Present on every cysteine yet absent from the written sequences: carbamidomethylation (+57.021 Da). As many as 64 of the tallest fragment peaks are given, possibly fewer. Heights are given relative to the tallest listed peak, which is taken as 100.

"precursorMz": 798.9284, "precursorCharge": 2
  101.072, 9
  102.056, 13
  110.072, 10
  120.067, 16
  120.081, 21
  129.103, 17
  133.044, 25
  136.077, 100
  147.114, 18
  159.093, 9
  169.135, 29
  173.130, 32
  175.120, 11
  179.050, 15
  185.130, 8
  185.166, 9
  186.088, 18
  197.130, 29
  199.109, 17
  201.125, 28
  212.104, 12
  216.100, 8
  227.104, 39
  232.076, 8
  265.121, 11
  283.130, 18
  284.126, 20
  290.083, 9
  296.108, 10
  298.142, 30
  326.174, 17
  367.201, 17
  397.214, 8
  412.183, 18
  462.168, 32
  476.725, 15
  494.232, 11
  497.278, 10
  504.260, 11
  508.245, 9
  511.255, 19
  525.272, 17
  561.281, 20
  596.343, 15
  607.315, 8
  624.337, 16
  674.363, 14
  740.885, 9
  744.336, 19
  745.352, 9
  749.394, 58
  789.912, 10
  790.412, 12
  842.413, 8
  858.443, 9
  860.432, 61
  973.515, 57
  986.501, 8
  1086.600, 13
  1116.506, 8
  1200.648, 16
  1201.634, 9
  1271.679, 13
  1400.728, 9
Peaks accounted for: immonium Y = 136.08 | y8 = 860.43 | y14^2+ = 749.39 | y9 = 973.52 | int(PE) = 227.10 | int(PEA) = 298.14 | a2 = 169.14 | b2 = 197.13 | y5 = 561.28 | b5 = 511.26 | int(PEAN) = 412.18 | y1 = 147.11 | int(AN) = 186.09 | int(PEANI) = 525.27 | y1-H2O = 129.10 | y3 = 367.20 | b3 = 326.17 | int(PE-CO) = 199.11 | b6 = 624.34 | y11 = 1200.65 | a6 = 596.34 | y6 = 674.36 | y12 = 1271.68 | y10 = 1086.60 | immonium E = 102.06 | precursor-NH3^2+ = 790.41 | y4 = 504.26 | b5-NH3 = 494.23 | immonium H = 110.07 | y14-NH3^2+ = 740.89 | y13 = 1400.73 | b4 = 397.21 | b6-NH3 = 607.32
Peptide: VPEANILGQ(deam)IGHGYK (prob. 0.99)
Mass error: +7.2 ppm
Cleavages seen: 12 of 14
Taxon: Homo sapiens
Order taken from the database: G8-Q9, G13-Y14

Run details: Sample: Homo sapiens. Sample details: method: Q Exactive, LC-MS/MS. Proteolytic enzyme: trypsin. MS/MS fragmentation: HCD.